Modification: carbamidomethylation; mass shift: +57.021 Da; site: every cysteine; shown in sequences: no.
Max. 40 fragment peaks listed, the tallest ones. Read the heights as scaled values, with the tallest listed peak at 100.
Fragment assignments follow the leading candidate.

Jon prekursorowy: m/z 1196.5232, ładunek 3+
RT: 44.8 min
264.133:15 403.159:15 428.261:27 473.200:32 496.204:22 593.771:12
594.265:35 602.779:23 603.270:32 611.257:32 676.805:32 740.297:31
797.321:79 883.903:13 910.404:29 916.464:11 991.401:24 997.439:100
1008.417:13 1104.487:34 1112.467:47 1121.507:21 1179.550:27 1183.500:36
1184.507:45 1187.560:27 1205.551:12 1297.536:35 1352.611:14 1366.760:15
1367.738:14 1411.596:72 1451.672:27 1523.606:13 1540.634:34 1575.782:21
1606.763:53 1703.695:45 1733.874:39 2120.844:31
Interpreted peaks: 611.257 y4; 740.297 y5; 797.321 y6; 910.404 y7; 997.439 y8; 1112.467 y9; 1183.500 y10; 1297.536 y11; 1411.596 y12; 1540.634 y13; 1703.695 y14; 1008.417 b9; 1121.507 b10; 1523.606 y13-NH3; 403.159 b3-NH3; 991.401 b9-NH3; 496.204 b9-NH3^2; 1104.487 b10-NH3; 1205.551 b11-NH3; 602.779 b11-H2O^2; 603.270 b11-NH3^2; 1352.611 b12-NH3; 676.805 b12-NH3^2; 1451.672 b13-NH3; 883.903 b16-NH3^2; 264.133 a2; 1184.507 y10 isotope
Top hit: QYQAEHGGHITFVSNNTYENNADSLGECFER [probable, 90%]
Molecular formula: C152H219N45O55S | Calculated monoisotopic mass: 3586.5444 Da | Explained intensity: 72% | Protein match: Uncharacterized protein (PTTT1_LOCUS47237, A0A8J9TLQ0) | Precursor neutral mass: 3586.548 Da | Order not fixed by the main ion series: Q1-H9, T11-T17, C28-R31

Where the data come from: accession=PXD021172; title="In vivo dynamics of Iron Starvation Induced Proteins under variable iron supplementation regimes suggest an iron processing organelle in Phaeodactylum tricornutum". The sample under study is from Phaeodactylum tricornutum. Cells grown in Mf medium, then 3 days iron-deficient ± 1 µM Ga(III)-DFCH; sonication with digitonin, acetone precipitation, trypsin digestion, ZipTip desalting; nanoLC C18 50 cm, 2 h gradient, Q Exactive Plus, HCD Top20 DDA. Recorded for this sample: material: cells. Proteolysis: trypsin. The mass spectrometer used for acquisition was Q Exactive Plus.